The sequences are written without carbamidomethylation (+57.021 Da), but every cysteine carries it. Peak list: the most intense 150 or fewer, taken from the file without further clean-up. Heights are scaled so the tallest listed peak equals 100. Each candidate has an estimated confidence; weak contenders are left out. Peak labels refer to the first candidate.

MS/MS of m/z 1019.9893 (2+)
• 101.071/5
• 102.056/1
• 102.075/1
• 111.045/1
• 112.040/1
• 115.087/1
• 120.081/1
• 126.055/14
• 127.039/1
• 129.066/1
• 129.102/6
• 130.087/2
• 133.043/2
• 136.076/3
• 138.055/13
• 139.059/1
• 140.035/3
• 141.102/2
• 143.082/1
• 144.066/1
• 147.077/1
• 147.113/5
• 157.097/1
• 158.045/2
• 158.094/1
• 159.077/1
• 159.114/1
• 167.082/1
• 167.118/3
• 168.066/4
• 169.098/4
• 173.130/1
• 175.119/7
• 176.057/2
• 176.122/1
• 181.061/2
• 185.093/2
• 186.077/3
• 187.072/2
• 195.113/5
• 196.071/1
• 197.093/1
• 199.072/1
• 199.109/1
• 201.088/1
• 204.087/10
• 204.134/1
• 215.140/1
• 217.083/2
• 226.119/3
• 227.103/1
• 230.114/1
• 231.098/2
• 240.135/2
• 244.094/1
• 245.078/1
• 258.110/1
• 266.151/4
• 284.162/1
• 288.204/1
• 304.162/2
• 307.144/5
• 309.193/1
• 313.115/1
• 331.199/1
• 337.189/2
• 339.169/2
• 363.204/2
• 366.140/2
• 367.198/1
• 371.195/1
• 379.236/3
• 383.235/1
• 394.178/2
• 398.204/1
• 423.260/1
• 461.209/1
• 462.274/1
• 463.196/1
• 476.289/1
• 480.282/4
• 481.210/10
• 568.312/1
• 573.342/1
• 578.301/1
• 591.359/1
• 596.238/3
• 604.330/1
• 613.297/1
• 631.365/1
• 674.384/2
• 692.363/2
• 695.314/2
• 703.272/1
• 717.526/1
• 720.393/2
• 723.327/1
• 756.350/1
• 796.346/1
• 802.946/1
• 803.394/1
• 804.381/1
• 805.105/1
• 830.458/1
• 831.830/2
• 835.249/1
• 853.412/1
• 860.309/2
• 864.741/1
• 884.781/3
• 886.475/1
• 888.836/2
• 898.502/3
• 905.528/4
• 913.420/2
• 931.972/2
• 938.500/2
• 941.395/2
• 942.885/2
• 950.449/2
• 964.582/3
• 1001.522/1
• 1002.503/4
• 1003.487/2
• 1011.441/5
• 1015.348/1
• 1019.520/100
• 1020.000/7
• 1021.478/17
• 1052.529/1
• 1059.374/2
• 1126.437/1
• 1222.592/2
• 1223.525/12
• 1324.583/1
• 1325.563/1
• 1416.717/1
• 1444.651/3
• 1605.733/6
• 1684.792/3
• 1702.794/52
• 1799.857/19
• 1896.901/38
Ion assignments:
101.07  imm. Q
102.08  imm. Q isotope
115.09  a2
129.10  y1-18
130.09  y1-17
133.04  imm. C(cam)
141.10  int. AP-28
143.08  b2
147.11  y1
167.12  int. PP-28
169.10  int. AP
195.11  int. PP
199.11  int. TP
215.14  int. LT
230.11  int. QT
240.14  b3
266.15  int. APP
307.14  y2
309.19  a4
337.19  b4
363.20  int. APPP
379.24  int. PPAL
394.18  y3
463.20  y4-18
476.29  int. PPPAL
480.28  int. PPALT
481.21  y4
573.34  int. PPPPAL
596.24  y5
695.31  y6
796.35  y7
1011.44  y9
1020.00  parent(2+)
1223.53  y11
1324.58  y12
1605.73  y15
1684.79  y16-18
1702.79  y16
1799.86  y17
1896.90  y18
Assignment: AAPPPPALTPDSQTVDSSCK (0.99)
Elemental formula: C86H139N23O32S; Calculated mass: 2037.9677 Da; Error: -1.8 ppm; Share of listed intensity explained: 43%; Backbone bonds with an ion: 14 of 19; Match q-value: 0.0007; Neutral mass: 2037.964 Da

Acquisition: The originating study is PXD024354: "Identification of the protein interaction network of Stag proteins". The specimen is from Homo sapiens. The study maps chromatin-bound STAG1 (SA1) interaction partners in HCT116 cells with and without acute auxin-induced RAD21 (cohesin) degradation. SA1 immunoprecipitations from untreated, auxin-treated, control siRNA and SA1 siRNA cells, plus IgG mock pulldowns, were compared by label-free quantification in three biological replicates. The sample: strain: HCT116 RAD21-mAID-mClover OsTIR1; material: chromatin-bound protein immunoprecipitate. Protease used: trypsin. Instrument of acquisition: Q Exactive. Fragments with a clear isotope pattern were recalculated as singly charged ions.